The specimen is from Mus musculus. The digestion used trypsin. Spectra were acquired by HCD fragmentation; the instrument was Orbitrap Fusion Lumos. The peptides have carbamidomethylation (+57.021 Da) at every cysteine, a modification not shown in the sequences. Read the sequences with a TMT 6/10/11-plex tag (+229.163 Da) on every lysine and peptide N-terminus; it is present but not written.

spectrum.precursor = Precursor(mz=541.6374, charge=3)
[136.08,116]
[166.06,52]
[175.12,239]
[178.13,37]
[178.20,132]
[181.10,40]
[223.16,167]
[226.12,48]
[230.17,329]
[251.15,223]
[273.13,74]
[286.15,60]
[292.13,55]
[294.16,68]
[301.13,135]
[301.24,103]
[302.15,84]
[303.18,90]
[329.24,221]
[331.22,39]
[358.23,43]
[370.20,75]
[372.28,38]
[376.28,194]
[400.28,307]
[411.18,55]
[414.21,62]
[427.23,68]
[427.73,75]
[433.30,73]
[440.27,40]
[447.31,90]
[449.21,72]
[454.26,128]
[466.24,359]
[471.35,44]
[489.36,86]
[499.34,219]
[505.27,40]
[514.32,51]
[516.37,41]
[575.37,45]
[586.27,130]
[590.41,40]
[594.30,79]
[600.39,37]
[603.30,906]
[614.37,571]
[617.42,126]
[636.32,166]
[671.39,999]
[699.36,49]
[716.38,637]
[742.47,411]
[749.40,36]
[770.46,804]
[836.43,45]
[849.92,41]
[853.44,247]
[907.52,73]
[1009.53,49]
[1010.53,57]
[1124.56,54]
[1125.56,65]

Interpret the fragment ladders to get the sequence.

From precursor m/z 541.6374 and charge 3+, the neutral mass comes to 1621.890 Da.

Starting from water plus a proton (19.018), the y series reads from the C-terminus:
y1 175.12: +156.10 = R
y2 303.18: +128.06 = Q
y3 466.24: +163.06 = Y
y4 603.30: +137.06 = H
y5 716.38: +113.08 = L/I
y6 853.44: +137.06 = H
y? 1009.53: +156.09 = a gap that fits R, or G + V (order open)
y? 1124.56: +115.03 = maybe D
Mass difference, last y ion to MH+: 498.34 = a gap that fits L/I + R, after taking off the terminal +229.16 (order open)

b series, reading in from the N-terminus, initial value a proton (1.007):
b1 329.24: +328.23 = V with the terminal +229.16
b2 400.28: +71.04 = A
b3 499.34: +99.06 = V
b4 614.37: +115.03 = maybe D
b5 671.39: +57.02 = G
b6 770.46: +99.07 = V
b7 907.52: +137.06 = H

These steps get as far as VAV[115.03]GVHLHYQR, leaving the gaps open. Mass does not tell L from I, so L stands for either.

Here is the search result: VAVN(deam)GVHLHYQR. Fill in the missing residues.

115.03 = N(deam) (calculated 115.027)
The whole peptide comes to 1621.889 Da, against 1621.890 measured.

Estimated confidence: 99%
Fragment ions:
mz,ion
136.08,Imm-Y
175.12,y(1)
223.16,internal-HL-CO
230.17,cleaved tag
251.15,internal-HL
273.13,internal-HY-CO
286.15,y(2)-NH3
292.13,internal-YQ
294.16,internal-GVH
301.13,internal-HY
301.24,a(1)
302.15,y(4)^2+
303.18,y(2)
329.24,b(1)
372.28,a(2)
400.28,b(2)
414.21,internal-LHY
427.23,y(6)^2+
449.21,y(3)-NH3
454.26,b(7)^2+
466.24,y(3)
471.35,a(3)
499.34,b(3)
505.27,y(8)^2+
586.27,y(4)-NH3
603.30,y(4)
614.37,b(4)
671.39,b(5)
699.36,y(5)-NH3
716.38,y(5)
742.47,a(6)
770.46,b(6)
853.44,y(6)
907.52,b(7)
1009.53,y(8)
1010.53,y(8) iso1
1124.56,y(9)
1125.56,y(9) iso1